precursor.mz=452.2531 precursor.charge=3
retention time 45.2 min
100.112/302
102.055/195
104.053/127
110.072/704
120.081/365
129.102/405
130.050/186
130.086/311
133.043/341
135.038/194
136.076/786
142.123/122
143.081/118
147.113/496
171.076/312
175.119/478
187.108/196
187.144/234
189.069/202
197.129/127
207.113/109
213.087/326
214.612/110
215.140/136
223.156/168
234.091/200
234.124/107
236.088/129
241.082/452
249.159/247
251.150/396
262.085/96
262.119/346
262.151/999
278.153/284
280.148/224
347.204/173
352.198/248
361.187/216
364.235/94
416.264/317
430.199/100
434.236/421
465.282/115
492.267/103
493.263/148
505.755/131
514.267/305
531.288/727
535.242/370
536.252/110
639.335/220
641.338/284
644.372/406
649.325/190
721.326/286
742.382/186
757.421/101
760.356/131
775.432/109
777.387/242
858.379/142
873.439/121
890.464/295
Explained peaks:
y1	175.119
y3	347.204
y4	434.236
y6	649.325
y7	777.387
y8	890.464
y9^2	514.267
b2	215.140
b4	465.282
y7-NH3	760.356
y8-NH3	873.439
y9-NH3^2	505.755
b2-H2O	197.129
a2	187.144
int(TLH)	352.198
int(LHL)	364.235
immonium H	110.072
Hits:
* LTLHLQNTSTAR (confidence 0.99)
Mods: none
Mass error: +0.7 ppm
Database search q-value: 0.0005
Residues whose order the peaks leave open: L1-T2, N7-T8, T10-A11

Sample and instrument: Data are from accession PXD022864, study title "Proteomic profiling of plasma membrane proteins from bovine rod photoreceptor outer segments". Species in the dataset: Bos taurus and Mus musculus. Proteins digested with trypsin/LysC on paramagnetic beads; retinal sections dissolved in SDS/Tris; C18 trap and HSS T3 column, 90 min gradient; Q Exactive HF DDA, positive mode. Experimental condition: material: retina serial section; section number: 1. The protease used was trypsin. Fragmentation by HCD; spectra measured on Q Exactive HF.